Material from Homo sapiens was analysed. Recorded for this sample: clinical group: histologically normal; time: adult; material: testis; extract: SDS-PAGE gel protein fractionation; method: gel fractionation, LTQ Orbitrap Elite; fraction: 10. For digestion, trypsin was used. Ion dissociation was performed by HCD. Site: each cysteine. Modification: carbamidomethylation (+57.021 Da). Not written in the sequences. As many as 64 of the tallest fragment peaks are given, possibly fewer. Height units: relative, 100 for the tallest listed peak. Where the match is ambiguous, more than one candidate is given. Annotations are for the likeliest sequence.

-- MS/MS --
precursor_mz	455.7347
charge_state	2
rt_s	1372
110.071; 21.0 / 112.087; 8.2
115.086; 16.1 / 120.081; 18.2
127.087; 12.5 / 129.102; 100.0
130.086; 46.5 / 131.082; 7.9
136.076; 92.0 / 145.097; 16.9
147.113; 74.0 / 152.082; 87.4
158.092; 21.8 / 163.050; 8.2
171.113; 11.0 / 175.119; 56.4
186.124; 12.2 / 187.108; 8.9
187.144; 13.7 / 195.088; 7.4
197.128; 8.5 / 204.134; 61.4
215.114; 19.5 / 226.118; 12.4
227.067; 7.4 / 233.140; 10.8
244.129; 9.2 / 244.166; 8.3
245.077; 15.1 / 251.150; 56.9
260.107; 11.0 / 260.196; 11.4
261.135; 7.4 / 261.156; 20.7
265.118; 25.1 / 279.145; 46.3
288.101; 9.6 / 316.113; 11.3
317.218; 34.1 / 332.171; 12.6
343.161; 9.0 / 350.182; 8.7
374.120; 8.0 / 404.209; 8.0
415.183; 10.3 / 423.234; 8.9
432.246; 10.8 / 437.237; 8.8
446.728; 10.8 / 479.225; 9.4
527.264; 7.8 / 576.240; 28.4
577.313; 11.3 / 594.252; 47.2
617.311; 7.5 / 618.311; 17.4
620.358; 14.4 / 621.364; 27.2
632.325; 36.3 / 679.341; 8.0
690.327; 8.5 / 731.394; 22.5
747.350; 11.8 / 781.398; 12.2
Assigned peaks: 147.113 y1, 204.134 y2, 317.218 y3, 432.246 y4, 632.325 y6, 731.394 y7, 279.145 b2, 350.182 b3, 479.225 b4, 594.252 b5, 129.102 y1-H2O, 130.086 y1-NH3, 186.124 y2-H2O, 187.108 y2-NH3, 261.135 b2-H2O, 332.171 b3-H2O, 576.240 b5-H2O, 152.082 a1, 251.150 a2, 446.728 parent-H2O^2, 171.113 int(VA), 227.067 int(ED-H2O), 245.077 int(ED), 316.113 int(AED), 415.183 int(VAED), 110.071 Imm-H
Likeliest peptide: (+42.01)-HVAEDLGK [0.99]
Molecular formula: C39H63N11O14
Mass error: -0.8 ppm
Bonds covered: 7 of 7
Protein: Trifunctional enzyme subunit alpha, mitochondrial (HADHA, P40939)
Position in protein: 598-605
Organism: Homo sapiens